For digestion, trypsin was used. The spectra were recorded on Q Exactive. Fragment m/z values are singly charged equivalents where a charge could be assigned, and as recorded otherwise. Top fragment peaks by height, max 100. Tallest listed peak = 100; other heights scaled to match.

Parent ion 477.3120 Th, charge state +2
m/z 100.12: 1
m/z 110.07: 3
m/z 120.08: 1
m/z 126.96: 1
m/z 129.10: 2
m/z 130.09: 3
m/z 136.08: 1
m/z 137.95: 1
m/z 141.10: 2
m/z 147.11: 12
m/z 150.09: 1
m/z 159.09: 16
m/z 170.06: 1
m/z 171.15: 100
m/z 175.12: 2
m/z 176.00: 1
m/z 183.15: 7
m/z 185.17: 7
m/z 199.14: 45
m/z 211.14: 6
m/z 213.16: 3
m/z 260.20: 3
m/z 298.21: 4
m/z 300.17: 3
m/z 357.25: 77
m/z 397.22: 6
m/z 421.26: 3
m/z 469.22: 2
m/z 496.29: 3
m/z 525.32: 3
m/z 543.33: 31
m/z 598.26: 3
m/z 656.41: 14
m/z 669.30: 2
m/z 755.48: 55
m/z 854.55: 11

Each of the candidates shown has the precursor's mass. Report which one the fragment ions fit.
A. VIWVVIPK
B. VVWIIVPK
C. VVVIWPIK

Choice C, VVVIWPIK.

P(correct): 0.99
Labelled peaks: 147.11 = y1+ | 260.20 = y2+ | 357.25 = y3+ | 543.33 = y4+ | 656.41 = y5+ | 755.48 = y6+ | 854.55 = y7+ | 199.14 = b2+ | 298.21 = b3+ | 129.10 = y1-H2O+ | 130.09 = y1-NH3+ | 525.32 = y4-H2O+ | 171.15 = a2+ | 183.15 = int PI-CO | 185.17 = int VI-CO | 211.14 = int PI | 213.16 = int VI | 300.17 = int IW | 397.22 = int IWP | 496.29 = int VIWP | 159.09 = imm. W